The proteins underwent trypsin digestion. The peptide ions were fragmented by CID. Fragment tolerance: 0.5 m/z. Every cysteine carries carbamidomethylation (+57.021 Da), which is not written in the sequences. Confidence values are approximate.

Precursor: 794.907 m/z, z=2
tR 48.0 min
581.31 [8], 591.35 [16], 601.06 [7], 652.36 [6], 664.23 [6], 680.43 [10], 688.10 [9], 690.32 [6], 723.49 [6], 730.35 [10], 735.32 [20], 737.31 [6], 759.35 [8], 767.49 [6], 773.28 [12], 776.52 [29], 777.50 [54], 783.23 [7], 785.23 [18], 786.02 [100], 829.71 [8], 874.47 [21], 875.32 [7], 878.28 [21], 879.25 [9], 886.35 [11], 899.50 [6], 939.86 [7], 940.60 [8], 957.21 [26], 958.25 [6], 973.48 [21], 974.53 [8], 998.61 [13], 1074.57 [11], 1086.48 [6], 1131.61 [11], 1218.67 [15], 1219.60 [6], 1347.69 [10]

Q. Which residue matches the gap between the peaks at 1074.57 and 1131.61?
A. Difference 57.04, in line with glycine (G) (residue mass 57.02).

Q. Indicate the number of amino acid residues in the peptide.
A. 15 residues in total.

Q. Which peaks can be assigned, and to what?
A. 759.35 is y7, 874.47 is y8 +D, 973.48 is y9 +V, 1074.57 is y10 +T, 1131.61 is y11 +G, 1218.67 is y12 +S, 1347.69 is y13 +E, 786.02 is precursor-H2O^2, 875.32 is y8+i, 974.53 is y9+i, 1219.60 is y12+i

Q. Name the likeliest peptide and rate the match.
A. QLESGTVDDELAALK
How sure: 99%

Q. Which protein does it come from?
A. Chloroplast vesicle-inducing protein in plastids 1 (CHLRE_13g583550v5, Q66YD0), residues 237 to 251.